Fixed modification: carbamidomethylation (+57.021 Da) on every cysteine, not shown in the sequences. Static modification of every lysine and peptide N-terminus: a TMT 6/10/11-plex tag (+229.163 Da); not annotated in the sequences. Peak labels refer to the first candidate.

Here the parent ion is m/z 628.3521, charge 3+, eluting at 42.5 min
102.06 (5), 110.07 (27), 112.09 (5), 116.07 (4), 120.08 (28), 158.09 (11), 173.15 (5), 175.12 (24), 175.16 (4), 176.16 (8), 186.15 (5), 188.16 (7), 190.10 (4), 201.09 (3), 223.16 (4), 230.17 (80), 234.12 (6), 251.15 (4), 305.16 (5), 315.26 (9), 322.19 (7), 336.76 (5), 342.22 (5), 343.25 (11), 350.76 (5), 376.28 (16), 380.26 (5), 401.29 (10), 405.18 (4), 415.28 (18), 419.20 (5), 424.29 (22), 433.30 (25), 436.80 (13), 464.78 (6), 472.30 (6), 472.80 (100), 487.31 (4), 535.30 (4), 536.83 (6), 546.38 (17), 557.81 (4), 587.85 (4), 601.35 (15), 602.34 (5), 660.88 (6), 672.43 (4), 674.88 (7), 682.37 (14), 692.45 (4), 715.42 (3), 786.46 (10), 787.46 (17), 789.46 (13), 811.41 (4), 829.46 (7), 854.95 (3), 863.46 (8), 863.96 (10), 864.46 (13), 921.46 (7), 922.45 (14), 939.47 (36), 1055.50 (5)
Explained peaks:
- immonium E, 102.06
- immonium R-NH3, 112.09
- immonium F, 120.08
- y(1)-NH3, 158.09
- y(1), 175.12
- cleaved tag, 230.17
- y(2)-NH3, 305.16
- a(1), 315.26
- y(2), 322.19
- b(1), 343.25
- b(2)++, 350.76
- internal QEF, 405.18
- b(3)++, 415.28
- y(3)-NH3, 419.20
- b(4)++, 472.80
- internal KE, 487.31
- y(4), 535.30
- b(5)++, 536.83
- b(6)++, 601.35
- internal KEN(deam), 602.34
- b(7)++, 674.88
- y(5), 682.37
- y(6), 811.41
- y(7)-H2O, 921.46
- y(7)-NH3, 922.45
- y(7), 939.47
Putative IDs:
#1 LKEN(deam)QEFVNFR, probability 99%
Modifications: deamidation on N4; Elemental formula: C80[13C]8H137N19[15N]2O24; Precursor mass error: -0.5 ppm; Cleavages seen: 9 of 10; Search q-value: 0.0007; Neutral mass: 1882.034 Da; Order not fixed by the main ion series: V8-N9

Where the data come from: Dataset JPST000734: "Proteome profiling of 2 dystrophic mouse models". The sample originates from Mus musculus. Experimental condition: strain: C57BL/6 background; material: tibialis anterior muscle; health: mixed: healthy and Duchenne muscular dystrophy models; time: 16 weeks of age; multiplexed genotypes: wild type, mdx, mdx52 (3 mice each); fraction: IEF fraction 60. Proteolysis was carried out with trypsin. Mass spectrometer: Q Exactive. Fragmentation method: HCD.